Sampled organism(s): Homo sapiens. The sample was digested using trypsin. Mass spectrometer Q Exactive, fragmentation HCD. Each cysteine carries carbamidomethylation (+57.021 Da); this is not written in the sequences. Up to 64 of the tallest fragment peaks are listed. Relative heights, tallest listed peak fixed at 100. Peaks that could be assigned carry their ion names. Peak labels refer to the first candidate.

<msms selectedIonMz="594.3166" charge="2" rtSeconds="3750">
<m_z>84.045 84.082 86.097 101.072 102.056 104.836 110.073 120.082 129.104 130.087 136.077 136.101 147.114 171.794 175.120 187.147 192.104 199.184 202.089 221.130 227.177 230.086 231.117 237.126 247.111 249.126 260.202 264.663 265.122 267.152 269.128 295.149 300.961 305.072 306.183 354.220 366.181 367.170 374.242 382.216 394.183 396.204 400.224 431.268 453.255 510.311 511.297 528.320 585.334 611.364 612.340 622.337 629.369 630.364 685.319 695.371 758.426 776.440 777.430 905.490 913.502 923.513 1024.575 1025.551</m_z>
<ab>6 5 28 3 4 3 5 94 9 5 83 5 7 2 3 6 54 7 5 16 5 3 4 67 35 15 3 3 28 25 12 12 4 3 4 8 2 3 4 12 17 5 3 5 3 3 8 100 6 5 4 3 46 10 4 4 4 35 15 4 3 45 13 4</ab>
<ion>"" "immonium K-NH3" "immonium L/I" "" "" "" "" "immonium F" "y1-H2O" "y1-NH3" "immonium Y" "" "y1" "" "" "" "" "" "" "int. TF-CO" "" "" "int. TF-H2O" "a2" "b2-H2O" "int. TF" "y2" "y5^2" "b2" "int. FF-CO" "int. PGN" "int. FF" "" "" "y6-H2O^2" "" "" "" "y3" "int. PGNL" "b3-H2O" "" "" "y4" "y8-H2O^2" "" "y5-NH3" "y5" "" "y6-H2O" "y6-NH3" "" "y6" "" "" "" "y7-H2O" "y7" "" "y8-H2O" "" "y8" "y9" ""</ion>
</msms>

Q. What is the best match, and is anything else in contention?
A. YTFFTPGNLK (0.99)